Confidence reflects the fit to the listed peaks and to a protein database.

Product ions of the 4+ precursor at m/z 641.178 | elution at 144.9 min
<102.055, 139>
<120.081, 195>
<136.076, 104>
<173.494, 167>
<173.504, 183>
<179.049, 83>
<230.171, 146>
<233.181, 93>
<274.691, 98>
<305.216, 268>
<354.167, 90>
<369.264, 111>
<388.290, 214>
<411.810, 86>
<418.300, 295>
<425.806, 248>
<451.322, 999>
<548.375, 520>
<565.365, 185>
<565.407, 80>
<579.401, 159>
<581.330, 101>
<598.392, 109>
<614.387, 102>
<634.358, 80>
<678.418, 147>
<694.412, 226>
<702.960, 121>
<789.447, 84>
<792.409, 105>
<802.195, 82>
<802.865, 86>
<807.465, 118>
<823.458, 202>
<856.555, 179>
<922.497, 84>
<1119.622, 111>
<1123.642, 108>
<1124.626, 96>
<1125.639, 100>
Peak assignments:
451.322: y1
548.375: y2
274.691: y2 2+
702.960: y7 2+
856.555: y10 2+
369.264: b1 2+
425.806: b2 2+
579.401: b5 2+
102.055: imm E
305.216: tag ion
Sequences that fit: {"[TMTpro]-K[TMTpro]LPPLPVVEK[TMTpro]PK[TMTpro]": 0.90}
Modifications: a TMTpro tag on the N-terminus, a TMTpro tag on K1, a TMTpro tag on K10 and a TMTpro tag on K12; Formula: C97[13C]28H213N19[15N]8O27; Monoisotopic mass: 2560.6826 Da; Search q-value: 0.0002; Species: Mus musculus; Measured neutral mass: 2560.683 Da; Stretches of unproven order: P3-L5, P6-K10

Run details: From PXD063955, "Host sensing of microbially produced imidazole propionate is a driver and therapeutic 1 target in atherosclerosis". The sample comes from Mus musculus. Protease for the digest: trypsin. Precursors were fragmented using HCD; instrument: Orbitrap Fusion.